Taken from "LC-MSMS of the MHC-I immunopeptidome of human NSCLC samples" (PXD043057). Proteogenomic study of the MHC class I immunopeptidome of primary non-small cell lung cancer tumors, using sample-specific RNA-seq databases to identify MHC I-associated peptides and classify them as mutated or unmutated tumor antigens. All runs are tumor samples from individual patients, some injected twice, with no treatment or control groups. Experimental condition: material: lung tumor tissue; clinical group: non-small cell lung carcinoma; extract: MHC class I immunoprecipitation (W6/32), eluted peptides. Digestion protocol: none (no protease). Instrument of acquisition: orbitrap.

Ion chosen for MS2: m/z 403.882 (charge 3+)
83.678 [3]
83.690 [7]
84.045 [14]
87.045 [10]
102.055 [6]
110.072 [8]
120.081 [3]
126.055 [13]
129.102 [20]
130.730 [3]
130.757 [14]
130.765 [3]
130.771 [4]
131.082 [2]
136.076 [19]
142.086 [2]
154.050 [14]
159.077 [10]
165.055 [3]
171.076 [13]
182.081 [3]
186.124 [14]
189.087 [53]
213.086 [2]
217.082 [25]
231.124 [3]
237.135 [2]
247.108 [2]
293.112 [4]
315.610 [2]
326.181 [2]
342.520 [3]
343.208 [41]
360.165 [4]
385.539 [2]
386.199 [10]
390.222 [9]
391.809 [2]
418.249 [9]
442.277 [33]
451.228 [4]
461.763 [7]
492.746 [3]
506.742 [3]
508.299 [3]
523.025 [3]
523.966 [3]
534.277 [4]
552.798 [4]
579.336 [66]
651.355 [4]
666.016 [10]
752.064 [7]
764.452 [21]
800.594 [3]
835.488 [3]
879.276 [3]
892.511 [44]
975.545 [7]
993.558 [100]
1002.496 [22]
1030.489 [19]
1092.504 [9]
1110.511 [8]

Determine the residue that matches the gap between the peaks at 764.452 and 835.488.
The gap amounts to 71.036; the matching residue is alanine (A) at residue mass 71.037.

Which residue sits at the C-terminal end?
It is alanine (A).

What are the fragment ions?
84.045 -> imm. E-18; 102.055 -> imm. E; 110.072 -> imm. H; 131.082 -> int TG-28; 159.077 -> int TG; 186.124 -> int GK; 189.087 -> a2; 217.082 -> b2; 237.135 -> int HV; 326.181 -> y3-17; 343.208 -> y3; 418.249 -> y8^2+; 442.277 -> y4; 552.798 -> y11-18^2+; 579.336 -> y5; 764.452 -> y7; 835.488 -> y8; 892.511 -> y9; 975.545 -> y10-18; 993.558 -> y10

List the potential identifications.
SETGAGKHVPRA
Assignment confidence: 99%